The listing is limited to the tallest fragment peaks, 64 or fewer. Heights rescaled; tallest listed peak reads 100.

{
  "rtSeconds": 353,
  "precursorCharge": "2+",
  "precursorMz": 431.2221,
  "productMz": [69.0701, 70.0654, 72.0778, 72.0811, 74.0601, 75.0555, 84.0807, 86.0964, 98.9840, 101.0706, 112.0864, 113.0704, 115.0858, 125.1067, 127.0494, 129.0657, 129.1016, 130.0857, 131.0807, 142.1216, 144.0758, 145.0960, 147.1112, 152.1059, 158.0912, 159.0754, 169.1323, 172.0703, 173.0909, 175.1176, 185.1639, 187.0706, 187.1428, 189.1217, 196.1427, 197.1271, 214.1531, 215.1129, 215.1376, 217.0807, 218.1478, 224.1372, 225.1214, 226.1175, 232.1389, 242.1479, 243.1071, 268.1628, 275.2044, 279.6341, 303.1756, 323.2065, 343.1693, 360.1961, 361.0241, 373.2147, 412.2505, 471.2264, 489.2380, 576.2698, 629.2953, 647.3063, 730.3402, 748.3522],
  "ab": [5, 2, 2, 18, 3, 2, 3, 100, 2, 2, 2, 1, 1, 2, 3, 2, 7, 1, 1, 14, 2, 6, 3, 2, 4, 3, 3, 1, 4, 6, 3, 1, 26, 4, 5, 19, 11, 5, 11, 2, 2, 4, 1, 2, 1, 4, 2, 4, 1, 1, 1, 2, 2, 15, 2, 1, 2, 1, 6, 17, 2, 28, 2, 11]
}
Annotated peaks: 175.12 -> y(1) +R | 232.14 -> y(2) +G | 303.18 -> y(3) +A | 360.20 -> y(4) +G | 489.24 -> y(5) +E | 576.27 -> y(6) +S | 647.31 -> y(7) +A | 748.35 -> y(8) +T | 215.14 -> b(2) +IT | 158.09 -> y(1)-17 | 215.11 -> y(2)-17 | 343.17 -> y(4)-17 | 471.23 -> y(5)-18 | 279.63 -> y(6)-18^2+ | 629.30 -> y(7)-18 | 730.34 -> y(8)-18 | 197.13 -> b(2)-18 | 268.16 -> b(3)-18 | 187.14 -> a(2) | 101.07 -> GA-28 internal | 129.07 -> GA internal | 131.08 -> AS-28 internal | 145.10 -> TA-28 internal | 159.08 -> AS internal | 173.09 -> TA internal | 187.07 -> EG internal | 217.08 -> SE internal | 74.06 -> immonium T | 86.10 -> immonium L/I | 112.09 -> immonium R-17
Ranked matches:
- ITASEGAGR - confident
Mods: none
Chemical formula: C34H60N12O14
Precursor error: -6.4 ppm
Taxon: Nitrospira moscoviensis

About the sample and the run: The sample under study is from Nitrospira moscoviensis. Recorded for this sample: run type: fraction series; strain: M-1; genome: NZ_CP011801.1; material: cells; medium: NOB mineral salts medium with nitrite; setting: membrane bioreactor, steady state; extract: soluble protein fraction, high pH reversed-phase fractionated; fraction: high pH fraction 1. Protein digestion was performed with trypsin. The mass spectrometer was Q Exactive.